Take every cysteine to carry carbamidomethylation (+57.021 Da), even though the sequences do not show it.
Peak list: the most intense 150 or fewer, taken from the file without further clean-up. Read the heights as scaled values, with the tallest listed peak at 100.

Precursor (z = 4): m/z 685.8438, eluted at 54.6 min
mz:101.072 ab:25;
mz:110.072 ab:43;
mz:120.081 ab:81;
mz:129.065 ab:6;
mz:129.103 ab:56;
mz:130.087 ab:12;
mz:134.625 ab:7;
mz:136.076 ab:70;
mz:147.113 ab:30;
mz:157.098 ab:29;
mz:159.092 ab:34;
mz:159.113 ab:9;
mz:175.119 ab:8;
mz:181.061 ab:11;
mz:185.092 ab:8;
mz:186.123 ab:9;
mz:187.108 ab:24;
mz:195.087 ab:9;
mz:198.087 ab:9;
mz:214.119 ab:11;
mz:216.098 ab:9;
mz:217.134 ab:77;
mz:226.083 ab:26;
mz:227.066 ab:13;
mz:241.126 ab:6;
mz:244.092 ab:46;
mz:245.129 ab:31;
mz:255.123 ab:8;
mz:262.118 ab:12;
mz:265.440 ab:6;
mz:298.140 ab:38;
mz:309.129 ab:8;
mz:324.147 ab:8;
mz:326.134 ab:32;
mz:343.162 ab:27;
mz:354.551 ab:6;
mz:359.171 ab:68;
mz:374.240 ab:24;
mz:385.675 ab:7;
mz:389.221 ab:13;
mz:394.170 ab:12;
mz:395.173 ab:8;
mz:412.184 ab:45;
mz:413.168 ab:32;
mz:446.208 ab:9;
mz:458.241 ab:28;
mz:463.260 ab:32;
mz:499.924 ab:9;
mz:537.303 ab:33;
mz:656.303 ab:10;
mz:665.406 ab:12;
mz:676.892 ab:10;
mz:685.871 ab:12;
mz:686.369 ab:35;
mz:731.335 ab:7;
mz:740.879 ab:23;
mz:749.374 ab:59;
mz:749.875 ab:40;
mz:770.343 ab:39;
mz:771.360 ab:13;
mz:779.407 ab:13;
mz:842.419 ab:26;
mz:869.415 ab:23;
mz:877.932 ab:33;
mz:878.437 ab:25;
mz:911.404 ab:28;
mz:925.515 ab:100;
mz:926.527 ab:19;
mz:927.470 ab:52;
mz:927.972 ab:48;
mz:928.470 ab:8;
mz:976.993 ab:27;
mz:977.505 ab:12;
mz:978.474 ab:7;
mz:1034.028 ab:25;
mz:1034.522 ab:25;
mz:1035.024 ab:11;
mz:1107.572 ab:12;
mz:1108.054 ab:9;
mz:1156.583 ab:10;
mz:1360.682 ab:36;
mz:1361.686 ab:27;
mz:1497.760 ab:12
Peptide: QDVSPFNVVAWHGNYTPYKYNLK
Confidence: 0.99
Chemical formula: C129H182N32O35 | Monoisotopic mass: 2739.3445 Da | Intensity explained: 86% | Bond coverage: 15 of 22 | Source protein: Homogentisate 1,2-dioxygenase (HGD, Q93099)
Interpreted peaks:
925.515 → y(7)
120.081 → imm. F
217.134 → int(PF-CO)
136.076 → imm. Y
359.171 → int(PFN)
749.374 → y(12)++
129.103 → y(1)-H2O
927.470 → y(15)++
927.972 → y(15)++ isotope
244.092 → b(2)
412.184 → b(4)-H2O
110.072 → imm. H
749.875 → y(12)++ isotope
770.343 → b(7)-H2O
1360.682 → y(11)
159.092 → imm. W
537.303 → y(4)
877.932 → y(14)++
413.168 → b(4)-NH3
463.260 → y(7)++
326.134 → b(3)-NH3
245.129 → int(PF)
147.113 → y(1)
157.098 → int(SP-CO)
458.241 → int(PFNV)
976.993 → y(16)++
343.162 → b(3)
1361.686 → y(11) isotope
842.419 → y(13)++
226.083 → b(2)-H2O
878.437 → y(14)++ isotope
1034.522 → y(17)++ isotope
1034.028 → y(17)++
101.072 → a(1)
187.108 → int(VS)
374.240 → y(3)
869.415 → b(8)-H2O
740.879 → y(12)-NH3++
926.527 → y(7) isotope
227.066 → b(2)-NH3
389.221 → int(PYK)
779.407 → int(PYKYNL)
665.406 → y(5)
262.118 → int(FN)
1497.760 → y(12)
1107.572 → y(18)++
130.087 → y(1)-NH3
1035.024 → y(17)++ 2nd isotope
214.119 → int(NV)
656.303 → b(6)-H2O
216.098 → a(2)
499.924 → y(12)+++
159.113 → int(VS-CO)
186.123 → int(NV-CO)
195.087 → int(HG)
185.092 → int(SP)
928.470 → y(15)++ 2nd isotope
324.147 → int(WH)
309.129 → int(HGN)

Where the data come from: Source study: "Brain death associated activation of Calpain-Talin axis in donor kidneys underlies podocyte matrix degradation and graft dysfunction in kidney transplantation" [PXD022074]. Derived from Homo sapiens. Conditions of this sample: run type: fraction series; material: kidney cortex biopsy, pooled; fraction: gel slice 14. Protease used: trypsin. Instrument | Q Exactive HF.